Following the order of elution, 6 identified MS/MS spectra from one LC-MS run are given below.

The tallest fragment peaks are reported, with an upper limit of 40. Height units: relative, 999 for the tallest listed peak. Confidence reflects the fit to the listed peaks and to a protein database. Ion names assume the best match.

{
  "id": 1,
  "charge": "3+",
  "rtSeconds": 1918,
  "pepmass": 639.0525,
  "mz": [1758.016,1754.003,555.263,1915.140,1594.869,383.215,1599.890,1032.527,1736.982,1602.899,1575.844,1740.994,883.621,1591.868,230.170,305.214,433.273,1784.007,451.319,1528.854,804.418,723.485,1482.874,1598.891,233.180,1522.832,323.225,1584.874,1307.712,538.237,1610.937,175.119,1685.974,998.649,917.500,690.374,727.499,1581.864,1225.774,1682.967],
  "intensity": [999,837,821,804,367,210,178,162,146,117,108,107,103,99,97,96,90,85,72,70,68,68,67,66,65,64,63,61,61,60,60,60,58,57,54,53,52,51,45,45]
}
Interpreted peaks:
451.319: y1 +K[TMTpro]
883.621: y2 +K[TMTpro]
998.649: y3 +D
1225.774: y5 +NI
1482.874: y7 +QE
433.273: b1 +[TMTpro]-Q
690.374: b3 +QE
804.418: b4 +N
917.500: b5 +I
1032.527: b6 +D
1915.140: precursor
305.214: cleaved tag
Possible sequences:
* [TMTpro]-QQENIDK[TMTpro]K[TMTpro] (prob. 0.90)
Protein match: Diaphanous-related formin 2 (Diaph2, A0A8I5ZUN2)

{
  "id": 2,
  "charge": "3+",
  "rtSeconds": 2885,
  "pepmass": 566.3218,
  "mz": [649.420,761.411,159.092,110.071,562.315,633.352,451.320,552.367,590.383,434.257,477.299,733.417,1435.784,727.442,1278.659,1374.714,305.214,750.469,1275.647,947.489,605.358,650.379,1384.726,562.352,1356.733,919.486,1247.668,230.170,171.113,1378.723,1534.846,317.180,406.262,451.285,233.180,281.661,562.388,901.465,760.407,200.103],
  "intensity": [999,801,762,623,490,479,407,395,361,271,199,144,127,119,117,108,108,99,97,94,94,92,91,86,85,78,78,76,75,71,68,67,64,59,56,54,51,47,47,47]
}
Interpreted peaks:
451.320: y1 +K[TMTpro]
552.367: y2 +T
649.420: y3 +P
750.469: y4 +T
434.257: b1 +[TMTpro]-E
562.315: b2 +Q
633.352: b3 +A
761.411: b4 +Q
947.489: b5 +W
406.262: a1
605.358: a3
733.417: a4
200.103: QA internal
159.092: W immonium
305.214: cleaved tag
Possible sequences:
* [TMTpro]-EQAQWTPTK[TMTpro] (prob. 0.99)

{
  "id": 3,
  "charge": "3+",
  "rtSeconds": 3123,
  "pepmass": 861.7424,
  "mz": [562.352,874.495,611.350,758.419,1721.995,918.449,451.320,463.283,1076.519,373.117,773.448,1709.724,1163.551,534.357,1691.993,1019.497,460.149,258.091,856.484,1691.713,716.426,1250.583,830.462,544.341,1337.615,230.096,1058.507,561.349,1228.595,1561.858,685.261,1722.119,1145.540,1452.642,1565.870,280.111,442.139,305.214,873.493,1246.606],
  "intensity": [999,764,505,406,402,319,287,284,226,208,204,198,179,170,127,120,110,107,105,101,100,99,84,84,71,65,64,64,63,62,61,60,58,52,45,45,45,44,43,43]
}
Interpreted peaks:
451.320: y1 +K[TMTpro]
611.350: y2 +C[Carbamidomethyl]
758.419: y3 +F
918.449: y4 +C[Carbamidomethyl]
1019.497: y5 +T
1076.519: y6 +G
1163.551: y7 +S
1250.583: y8 +S
1337.615: y9 +S
1452.642: y10 +D
1709.724: y12 +PC[Carbamidomethyl]
463.283: b2 +[TMTpro]-GT
562.352: b3 +V
716.426: b5 +PG
773.448: b6 +G
874.495: b7 +T
1246.606: b10 +PC[Carbamidomethyl]D
1058.507: y6-18
1145.540: y7-18
1691.713: y12-18
544.341: b3-18
856.484: b7-18
1228.595: b10-18
534.357: a3
230.096: PC[Carbamidomethyl]-28 internal
258.091: PC[Carbamidomethyl] internal
373.117: PC[Carbamidomethyl]D internal
460.149: PC[Carbamidomethyl]DS internal
305.214: cleaved tag
Possible sequences:
* [TMTpro]-GTVPGGTPC[Carbamidomethyl]DSSSGTC[Carbamidomethyl]FC[Carbamidomethyl]K[TMTpro] (prob. 0.99)
Protein match: Laminin subunit beta-2 (Lamb2, P15800)

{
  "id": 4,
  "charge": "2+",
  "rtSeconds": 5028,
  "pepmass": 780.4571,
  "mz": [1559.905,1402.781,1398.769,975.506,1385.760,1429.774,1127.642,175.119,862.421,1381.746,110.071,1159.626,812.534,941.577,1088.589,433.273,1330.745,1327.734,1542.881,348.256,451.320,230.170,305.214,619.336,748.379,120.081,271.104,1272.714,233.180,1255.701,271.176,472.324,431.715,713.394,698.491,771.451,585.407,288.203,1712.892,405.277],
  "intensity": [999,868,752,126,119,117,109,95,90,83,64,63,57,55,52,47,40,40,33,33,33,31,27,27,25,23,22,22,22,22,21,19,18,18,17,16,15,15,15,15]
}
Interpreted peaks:
175.119: y1 +R
288.203: y2 +L
472.324: y4 +AI
585.407: y5 +L
698.491: y6 +L
812.534: y7 +N
941.577: y8 +E
1127.642: y10 +GE
433.273: b1 +[TMTpro]-Q
619.336: b3 +GE
748.379: b4 +E
862.421: b5 +N
975.506: b6 +L
1088.589: b7 +L
1159.626: b8 +A
1272.714: b9 +I
271.176: y2-17
405.277: a1
771.451: precursor-18^2+
1559.905: precursor
305.214: cleaved tag
Possible sequences:
* [TMTpro]-QGEENLLAILR (prob. 0.99)
Protein match: Similar to solute carrier family 35, member F1 (Predicted) (Slc35f1, A6K487)

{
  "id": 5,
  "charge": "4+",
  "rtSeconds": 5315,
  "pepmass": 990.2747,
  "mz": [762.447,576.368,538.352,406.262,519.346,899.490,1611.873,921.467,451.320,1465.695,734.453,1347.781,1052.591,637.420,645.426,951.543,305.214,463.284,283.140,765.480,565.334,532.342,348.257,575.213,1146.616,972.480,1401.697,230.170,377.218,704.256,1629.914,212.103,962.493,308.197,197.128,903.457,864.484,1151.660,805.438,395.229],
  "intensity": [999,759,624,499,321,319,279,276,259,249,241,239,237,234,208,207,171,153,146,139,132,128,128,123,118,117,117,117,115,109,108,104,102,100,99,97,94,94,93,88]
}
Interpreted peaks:
451.320: y1 +K[TMTpro]
538.352: y2 +S
637.420: y3 +V
765.480: y4 +Q
951.543: y6 +GE
1052.591: y7 +T
1151.660: y8 +V
1347.781: y10 +PV
1629.914: y13 +PNA
463.284: b2 +[TMTpro]-SA
576.368: b3 +L
762.447: b4 +W
1465.695: b10
1401.697: b10-64
734.453: a4
197.128: PV internal
212.103: PN internal
283.140: PNA internal
308.197: PPL internal
395.229: PPLS internal
565.334: PPLSVA internal
575.213: PM[Oxidation]QSD internal
704.256: PM[Oxidation]QSDE internal
305.214: cleaved tag
Possible sequences:
* [TMTpro]-SALWPM[Oxidation]QSDEPPLSVAPTTPNAPVVTGEQVSK[TMTpro] (prob. 0.90)

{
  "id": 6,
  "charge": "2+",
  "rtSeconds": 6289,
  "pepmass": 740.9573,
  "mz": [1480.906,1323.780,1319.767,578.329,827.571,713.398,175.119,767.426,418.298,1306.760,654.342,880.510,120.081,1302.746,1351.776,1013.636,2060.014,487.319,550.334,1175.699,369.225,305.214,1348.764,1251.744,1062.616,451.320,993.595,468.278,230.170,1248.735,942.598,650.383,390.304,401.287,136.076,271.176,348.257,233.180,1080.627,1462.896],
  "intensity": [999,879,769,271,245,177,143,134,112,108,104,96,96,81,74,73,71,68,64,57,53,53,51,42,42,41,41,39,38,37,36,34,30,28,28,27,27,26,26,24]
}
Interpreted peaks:
175.119: y1 +R
401.287: y3 +LL
827.571: y7
942.598: y8 +D
1013.636: y9 +A
468.278: b1 +[TMTpro]-Y
654.342: b3 +AD
767.426: b4 +I
880.510: b5 +I
993.595: b6 +L
1080.627: b7 +S
271.176: y2-17
1062.616: b7-18
1175.699: b8-18
1480.906: precursor
136.076: Y immonium
305.214: cleaved tag
Possible sequences:
* [TMTpro]-YADIILSLLR (prob. 0.99)

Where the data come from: Species sampled: Rattus norvegicus. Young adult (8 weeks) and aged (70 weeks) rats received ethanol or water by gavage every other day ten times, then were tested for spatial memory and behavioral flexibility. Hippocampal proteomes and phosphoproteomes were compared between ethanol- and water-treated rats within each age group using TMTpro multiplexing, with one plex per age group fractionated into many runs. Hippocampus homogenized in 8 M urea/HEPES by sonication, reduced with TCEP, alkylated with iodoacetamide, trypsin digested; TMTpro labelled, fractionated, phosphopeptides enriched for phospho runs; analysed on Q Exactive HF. Conditions of this sample: material: hippocampus; time: aged (70 weeks old at start); tmt mix: ethanol gavage and water gavage rats; fraction: 2. The digest was prepared with trypsin. Instrument used: Q Exactive HF.